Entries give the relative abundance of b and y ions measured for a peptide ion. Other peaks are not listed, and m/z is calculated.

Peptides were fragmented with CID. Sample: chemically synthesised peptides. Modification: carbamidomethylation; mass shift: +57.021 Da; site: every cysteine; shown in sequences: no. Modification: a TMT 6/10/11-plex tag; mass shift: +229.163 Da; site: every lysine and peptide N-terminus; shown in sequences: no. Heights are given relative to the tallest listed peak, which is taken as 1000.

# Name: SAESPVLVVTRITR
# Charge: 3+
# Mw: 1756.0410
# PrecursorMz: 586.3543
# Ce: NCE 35
#m/z	int	Annotation
175.119	40	y1+
276.167	20	y2+
317.202	50	b1+
373.238	20	y6++
388.239	60	b2+
389.251	60	y3+
422.772	30	y7++
479.314	50	y8++
517.282	170	b3+
528.848	60	y9++
545.352	20	y4+
577.374	50	y10++
604.314	230	b4+
620.890	350	y11++
646.399	50	y5+
684.906	70	b11++
685.412	220	y12++
701.367	10	b5+
720.930	140	y13++
741.448	70	b12++
745.468	50	y6+
791.972	470	b13++
800.435	1000	b6+
844.536	30	y7+
913.519	130	b7+
957.620	20	y8+
1012.588	40	b8+

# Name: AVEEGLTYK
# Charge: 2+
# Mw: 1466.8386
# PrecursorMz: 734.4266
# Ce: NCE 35
#m/z	int	Annotation
301.207	500	b1+
376.276	470	y1+
377.239	80	y4++
400.276	570	b2+
529.318	780	b3+
539.339	540	y2+
640.387	710	y3+
658.361	720	b4+
715.382	510	b5+
753.471	280	y4+
810.492	1000	y5+
828.466	530	b6+
929.514	320	b7+
939.535	690	y6+
1068.578	730	y7+
1092.578	140	b8+
1167.646	520	y8+

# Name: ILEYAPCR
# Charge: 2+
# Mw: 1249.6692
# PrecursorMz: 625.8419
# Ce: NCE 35
#m/z	int	Annotation
175.119	10	y1+
335.150	10	y2+
343.254	540	b1+
398.176	20	y6++
432.202	220	y3+
456.338	290	b2+
503.239	150	y4+
585.381	950	b3+
666.303	870	y5+
748.444	390	b4+
795.345	320	y6+
819.481	1000	b5+
908.429	900	y7+
916.534	10	b6+
1076.565	160	b7+

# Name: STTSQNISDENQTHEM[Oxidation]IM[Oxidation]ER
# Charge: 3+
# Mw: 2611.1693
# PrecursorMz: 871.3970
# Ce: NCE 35
#m/z	int	Annotation
660.787	400	y10++
711.316	200	y5+
725.308	600	y11++
734.388	400	b5+
782.822	400	y12++
826.338	400	y13++
840.359	600	y6+
848.431	800	b6+
886.916	200	b14++
951.437	1000	b15++
961.515	800	b7+
977.418	400	y7+
1024.955	600	b16++
1048.547	400	b8+
1078.466	400	y8+
1081.497	400	b17++
1155.015	200	b18++
1163.574	1000	b9+
1219.536	400	b19++
1292.617	400	b10+

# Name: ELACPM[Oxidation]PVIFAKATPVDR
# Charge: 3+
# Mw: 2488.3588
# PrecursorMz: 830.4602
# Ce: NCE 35
#m/z	int	Annotation
486.267	250	y4+
703.365	500	b4+
771.964	250	y12++
1002.557	250	b14++
1158.131	1000	b17++

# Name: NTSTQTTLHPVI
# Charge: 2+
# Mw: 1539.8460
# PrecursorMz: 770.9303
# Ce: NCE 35
#m/z	int	Annotation
328.223	130	y3+
344.213	10	b1+
445.261	20	b2+
465.282	50	y4+
532.293	30	b3+
578.366	20	y5+
599.327	20	y11++
607.322	1000	b9++
633.341	40	b4+
655.849	160	b10++
679.414	20	y6+
705.383	630	b11++
761.399	130	b5+
862.447	60	b6+
963.494	170	b7+
1076.578	700	b8+
1096.600	10	y10+
1197.647	20	y11+
1213.637	410	b9+

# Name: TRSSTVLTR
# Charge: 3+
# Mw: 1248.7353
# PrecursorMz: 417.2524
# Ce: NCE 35
#m/z	int	Annotation
175.119	366	y1+
244.663	329	y4++
276.167	183	y2+
287.679	146	b3++
295.187	37	y5++
331.218	219	b1+
338.703	207	y6++
382.219	378	y7++
389.251	854	y3+
431.253	427	b6++
460.270	73	y8++
487.319	708	b2+
488.319	1000	y4+
538.319	805	b8++
574.351	37	b3+
589.367	256	y5+
661.383	24	b4+
676.399	134	y6+
762.431	24	b5+
763.431	122	y7+
861.499	85	b6+
974.583	24	b7+

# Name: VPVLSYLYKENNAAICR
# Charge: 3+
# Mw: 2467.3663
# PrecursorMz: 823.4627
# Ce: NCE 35
#m/z	int	Annotation
329.239	160	b1+
519.271	20	y4+
525.360	10	b3+
590.308	20	y5+
638.444	20	b4+
652.851	30	y9++
704.351	30	y6+
725.476	20	b5+
734.382	50	y10++
761.476	50	b9++
790.924	270	y11++
872.456	30	y12++
883.019	30	b11++
888.539	20	b6+
915.972	70	y13++
940.040	30	b12++
947.436	50	y8+
972.514	60	y14++
975.559	50	b13++
1001.623	20	b7+
1011.077	70	b14++
1022.048	10	y15++
1067.619	50	b15++
1070.575	1000	y16++
1147.635	50	b16++
1164.687	10	b8+
1304.694	30	y9+
1467.758	10	y10+

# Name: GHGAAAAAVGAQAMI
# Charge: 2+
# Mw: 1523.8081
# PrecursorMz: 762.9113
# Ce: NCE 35
#m/z	int	Annotation
383.214	70	b7++
418.732	120	b8++
424.251	10	b2+
462.238	10	y4+
468.267	60	b9++
496.777	130	b10++
532.296	60	b11++
533.275	30	y5+
552.309	20	b4+
590.297	10	y6+
596.325	310	b12++
623.346	70	b5+
631.844	1000	b13++
689.365	30	y7+
694.383	50	b6+
697.364	200	b14++
765.421	20	b7+
836.458	100	b8+
935.526	180	b9+
992.547	30	b10+
1063.585	60	b11+

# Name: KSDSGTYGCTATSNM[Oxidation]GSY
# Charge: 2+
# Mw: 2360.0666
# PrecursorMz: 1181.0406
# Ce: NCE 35
#m/z	int	Annotation
473.170	30	y4+
587.428	230	b1+
674.245	90	y6+
707.855	40	b9++
758.379	110	b10++
775.293	100	y7+
789.487	1000	b3+
793.898	220	b11++
846.330	60	y8+
876.519	80	b4+
933.541	90	b5+
944.959	720	b14++
947.378	60	y9+
1018.477	360	b15++
1034.588	220	b6+
1046.988	260	b16++
1090.504	540	b17++
1107.408	30	y10+
1164.430	70	y11+
1197.652	210	b7+
1254.673	150	b8+
1327.493	50	y12+
1414.704	120	b9+
1428.541	10	y13+
1485.562	30	y14+
1515.751	170	b10+
1572.594	180	y15+
1586.788	360	b11+
1687.836	290	b12+
1774.868	120	b13+
1888.911	50	b14+

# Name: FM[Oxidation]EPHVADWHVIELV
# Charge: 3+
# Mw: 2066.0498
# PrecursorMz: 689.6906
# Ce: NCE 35
#m/z	int	Annotation
444.218	231	b5++
493.752	77	b6++
529.271	77	b7++
572.365	77	y5+
586.784	1000	b8++
590.822	77	y10++
653.317	615	b3+
659.351	77	y11++
707.878	308	y12++
748.353	846	b10++
797.887	1000	b11++
854.429	615	b12++
887.428	77	b5+
895.504	154	y7+
918.951	692	b13++
975.493	154	b14++
1010.531	77	y8+

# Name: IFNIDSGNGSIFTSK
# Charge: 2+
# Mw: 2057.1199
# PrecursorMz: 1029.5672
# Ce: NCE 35
#m/z	int	Annotation
343.254	100	b1+
376.276	60	y1+
463.308	130	y2+
490.323	140	b2+
564.355	170	y3+
604.366	340	b3+
711.424	310	y4+
717.450	230	b4+
824.508	80	y5+
832.477	1000	b5+
911.540	90	y6+
919.509	100	b6+
968.561	140	y7+
976.530	50	b7+
1082.604	50	y8+
1090.573	100	b8+
1139.626	170	y9+
1147.594	50	b9+
1226.658	920	y10+
1234.627	90	b10+
1341.685	350	y11+
1347.711	130	b11+
1454.769	110	y12+
1494.779	90	b12+
1568.812	130	y13+
1595.827	50	b13+
1682.859	40	b14+
1715.880	200	y14+

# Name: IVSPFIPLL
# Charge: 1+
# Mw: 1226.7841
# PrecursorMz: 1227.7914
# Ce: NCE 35
#m/z	int	Annotation
442.323	40	b2+
455.323	50	y4+
529.355	70	b3+
626.407	20	b4+
699.444	50	y6+
773.476	680	b5+
786.476	20	y7+
885.544	40	y8+
886.560	310	b6+
983.613	430	b7+
1096.697	1000	b8+

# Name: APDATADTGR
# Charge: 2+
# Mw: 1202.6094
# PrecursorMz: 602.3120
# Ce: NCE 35
#m/z	int	Annotation
175.119	30	y1+
232.140	10	y2+
301.207	280	b1+
333.188	940	y3+
403.686	10	y8++
448.215	20	y4+
452.212	20	y9++
513.287	580	b3+
519.252	20	y5+
584.324	180	b4+
620.300	30	y6+
685.372	40	b5+
691.337	550	y7+
756.409	50	b6+
806.364	10	y8+
871.436	1000	b7+
903.417	510	y9+
972.484	30	b8+
1029.505	50	b9+